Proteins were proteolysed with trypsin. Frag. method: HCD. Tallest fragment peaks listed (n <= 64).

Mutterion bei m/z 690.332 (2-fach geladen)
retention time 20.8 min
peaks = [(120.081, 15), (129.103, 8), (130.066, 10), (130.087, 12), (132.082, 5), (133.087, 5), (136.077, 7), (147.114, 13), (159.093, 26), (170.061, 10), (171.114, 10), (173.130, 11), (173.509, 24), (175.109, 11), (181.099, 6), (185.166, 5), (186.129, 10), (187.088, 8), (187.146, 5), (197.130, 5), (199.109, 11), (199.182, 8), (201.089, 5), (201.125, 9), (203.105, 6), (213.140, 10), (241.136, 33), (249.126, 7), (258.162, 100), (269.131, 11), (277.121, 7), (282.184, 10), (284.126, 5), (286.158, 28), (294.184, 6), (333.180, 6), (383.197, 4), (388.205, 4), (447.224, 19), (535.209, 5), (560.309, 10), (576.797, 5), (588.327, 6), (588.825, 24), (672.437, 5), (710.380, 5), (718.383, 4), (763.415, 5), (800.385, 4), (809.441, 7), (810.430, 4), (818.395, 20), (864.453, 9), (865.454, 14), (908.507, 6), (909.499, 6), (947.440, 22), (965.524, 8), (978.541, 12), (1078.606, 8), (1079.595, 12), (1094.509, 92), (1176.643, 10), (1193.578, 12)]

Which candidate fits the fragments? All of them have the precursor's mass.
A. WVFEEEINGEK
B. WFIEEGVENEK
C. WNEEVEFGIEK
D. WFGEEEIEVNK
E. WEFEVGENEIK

A.

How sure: 0.99
Peak labels: 120.081 [Imm-F], 129.103 [y1-H2O], 130.087 [y1-NH3], 147.114 [y1], 159.093 [Imm-W], 249.126 [FE-CO internal], 258.162 [a2], 277.121 [FE internal], 286.158 [b2], 333.180 [y3], 447.224 [y4], 535.209 [FEEE internal], 560.309 [y5], 800.385 [y7-H2O], 818.395 [y7], 947.440 [y8], 1094.509 [y9], 1193.578 [y10]